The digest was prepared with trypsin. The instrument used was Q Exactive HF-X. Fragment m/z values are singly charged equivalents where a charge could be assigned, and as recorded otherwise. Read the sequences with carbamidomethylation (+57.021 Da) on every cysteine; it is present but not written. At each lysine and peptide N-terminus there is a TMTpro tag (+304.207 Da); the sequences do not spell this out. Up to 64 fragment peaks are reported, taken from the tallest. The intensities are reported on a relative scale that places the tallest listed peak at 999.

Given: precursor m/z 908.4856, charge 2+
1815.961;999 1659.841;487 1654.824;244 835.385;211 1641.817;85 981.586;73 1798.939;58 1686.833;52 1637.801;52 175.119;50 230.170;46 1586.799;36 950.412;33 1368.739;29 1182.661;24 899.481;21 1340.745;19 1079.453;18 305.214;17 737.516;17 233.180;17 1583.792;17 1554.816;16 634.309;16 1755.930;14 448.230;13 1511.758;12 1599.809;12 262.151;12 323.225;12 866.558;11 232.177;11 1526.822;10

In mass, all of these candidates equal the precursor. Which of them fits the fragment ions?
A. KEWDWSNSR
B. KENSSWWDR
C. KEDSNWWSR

Answer: C, KEDSNWWSR.

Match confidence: 0.99
Peak labels:
y1 +R 175.119
y2 +S 262.151
y3 +W 448.230
y4 +W 634.309
y6 +SN 835.385
y7 +D 950.412
y8 +E 1079.453
b1 +K 737.516
b2 +E 866.558
b3 +D 981.586
b5 +SN 1182.661
b6 +W 1368.739
b7 +W 1554.816
a6 1340.745
a7 1526.822
parent-H2O++ 899.481
parent 1815.961
cleaved tag 305.214